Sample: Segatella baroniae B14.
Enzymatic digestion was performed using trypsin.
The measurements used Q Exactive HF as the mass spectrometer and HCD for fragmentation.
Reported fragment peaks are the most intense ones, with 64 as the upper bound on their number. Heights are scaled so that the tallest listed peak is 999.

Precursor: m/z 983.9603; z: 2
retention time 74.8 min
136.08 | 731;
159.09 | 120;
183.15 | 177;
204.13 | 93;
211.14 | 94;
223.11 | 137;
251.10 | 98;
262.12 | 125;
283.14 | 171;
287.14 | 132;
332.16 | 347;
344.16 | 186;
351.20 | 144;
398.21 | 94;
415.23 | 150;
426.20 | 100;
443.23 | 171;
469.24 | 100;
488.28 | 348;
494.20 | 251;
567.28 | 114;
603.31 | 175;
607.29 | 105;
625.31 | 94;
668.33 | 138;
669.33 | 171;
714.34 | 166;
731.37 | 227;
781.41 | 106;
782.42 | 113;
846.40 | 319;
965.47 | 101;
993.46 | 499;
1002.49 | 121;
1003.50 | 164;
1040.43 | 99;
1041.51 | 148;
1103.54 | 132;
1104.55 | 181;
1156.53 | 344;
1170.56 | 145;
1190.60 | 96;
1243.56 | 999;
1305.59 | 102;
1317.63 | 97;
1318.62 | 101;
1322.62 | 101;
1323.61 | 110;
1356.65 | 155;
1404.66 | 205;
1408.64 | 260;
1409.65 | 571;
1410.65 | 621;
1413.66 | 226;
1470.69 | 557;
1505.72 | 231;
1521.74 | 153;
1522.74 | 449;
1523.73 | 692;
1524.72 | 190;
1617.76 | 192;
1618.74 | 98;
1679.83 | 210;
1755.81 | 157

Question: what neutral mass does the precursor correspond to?
1965.906 Da, found by subtracting 1.00728 from the m/z and multiplying the difference by 2.

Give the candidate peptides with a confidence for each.
1) VSYFGGISYFDQDGNLGK (confidence 99%)

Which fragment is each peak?
204.13 -> y2 | 488.28 -> y5 | 603.31 -> y6 | 731.37 -> y7 | 846.40 -> y8 | 993.46 -> y9 | 1156.53 -> y10 | 1243.56 -> y11 | 1356.65 -> y12 | 1413.66 -> y13 | 1470.69 -> y14 | 1617.76 -> y15 | 714.34 -> y7-NH3 | 332.16 -> b3-H2O | 262.12 -> int. FGG | 136.08 -> Y immonium

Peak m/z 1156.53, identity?
The ion at m/z 1156.53 is y10, corresponding to the last 10 residues (YFDQDGNLGK), charge 1+.

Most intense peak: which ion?
The peak at m/z 1243.56 belongs to y11, i.e. the last 11 residues (SYFDQDGNLGK), charge 1+.

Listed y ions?
y2, y5, y6, y7, y8, y9, y10, y11, y12, y13, y14 and y15.